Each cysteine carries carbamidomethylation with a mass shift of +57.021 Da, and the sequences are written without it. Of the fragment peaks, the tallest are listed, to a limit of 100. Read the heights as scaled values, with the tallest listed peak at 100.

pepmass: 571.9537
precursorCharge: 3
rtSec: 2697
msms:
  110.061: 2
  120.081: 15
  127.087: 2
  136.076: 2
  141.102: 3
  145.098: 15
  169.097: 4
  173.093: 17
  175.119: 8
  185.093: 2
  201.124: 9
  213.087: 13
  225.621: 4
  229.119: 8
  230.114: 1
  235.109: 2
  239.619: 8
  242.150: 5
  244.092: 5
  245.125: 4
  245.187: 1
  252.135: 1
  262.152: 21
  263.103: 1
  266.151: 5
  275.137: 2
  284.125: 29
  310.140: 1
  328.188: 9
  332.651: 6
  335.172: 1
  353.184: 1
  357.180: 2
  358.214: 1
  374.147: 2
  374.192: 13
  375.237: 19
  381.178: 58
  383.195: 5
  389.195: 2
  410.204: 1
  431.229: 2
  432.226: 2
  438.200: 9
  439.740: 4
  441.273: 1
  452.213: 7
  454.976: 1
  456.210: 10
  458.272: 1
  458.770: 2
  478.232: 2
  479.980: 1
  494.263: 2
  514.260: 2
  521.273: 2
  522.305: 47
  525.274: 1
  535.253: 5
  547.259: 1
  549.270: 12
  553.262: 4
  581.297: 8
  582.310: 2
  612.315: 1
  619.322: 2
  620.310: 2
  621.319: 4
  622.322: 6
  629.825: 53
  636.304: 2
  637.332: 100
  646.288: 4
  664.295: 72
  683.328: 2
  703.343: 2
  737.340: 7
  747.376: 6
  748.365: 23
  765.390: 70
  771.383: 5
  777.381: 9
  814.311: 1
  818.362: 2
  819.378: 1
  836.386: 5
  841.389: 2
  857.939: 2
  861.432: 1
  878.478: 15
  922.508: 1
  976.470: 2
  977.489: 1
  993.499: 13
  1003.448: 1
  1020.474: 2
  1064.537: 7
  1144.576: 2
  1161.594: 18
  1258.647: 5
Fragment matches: y1 +R at 175.119 | y2 +S at 262.152 | y3 +L at 375.237 | y4 +F at 522.305 | y5 +D at 637.332 | y6 +Q at 765.390 | y6 2+ at 383.195 | y7 +L at 878.478 | y7 2+ at 439.740 | y8 +D at 993.499 | y9 +A at 1064.537 | y10 +P at 1161.594 | y10 2+ at 581.297 | y11 +P at 1258.647 | y11 2+ at 629.825 | y14 2+ +PDA at 771.383 | b2 +AT at 173.093 | b5 +PDA at 456.210 | b6 +P at 553.262 | b9 +PAD at 836.386 | y2-NH3 at 245.125 | y5-H2O at 619.322 | y5-NH3 at 620.310 | y6-H2O at 747.376 | y6-NH3 at 748.365 | y6-H2O 2+ at 374.192 | y7-NH3 2+ at 431.229 | y8-NH3 at 976.470 | y10-NH3 at 1144.576 | y11-NH3 2+ at 621.319 | b3-H2O at 252.135 | b5-H2O at 438.200 | b6-H2O at 535.253 | b8-H2O at 703.343 | b9-H2O at 818.362 | a2 at 145.098 | a3 at 242.150 | AP-CO internal at 141.102 | AP internal at 169.097 | PD-CO internal at 185.093 | LS internal at 201.124 | PD internal at 213.087 | DL internal at 229.119 | DF-CO internal at 235.109 | QD internal at 244.092 | DF internal at 263.103 | APP internal at 266.151 | PDA internal at 284.125 | DLQ internal at 357.180 | PDAP internal at 381.178 | PDAPP internal at 478.232 | PPADL internal at 494.263 | PDAPPA internal at 549.270 | PPADLQ internal at 622.322 | immonium F at 120.081
Suggested sequence: ATPDAPPADLQDFLSR [99%]
Mods: none; Formula: C75H116N20O26; Mass error: +1.3 ppm; Share of listed intensity explained: 80%; Measured neutral mass: 1712.839 Da

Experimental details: The sample under study is from Homo sapiens. Cleavage enzyme: trypsin. These are HCD spectra.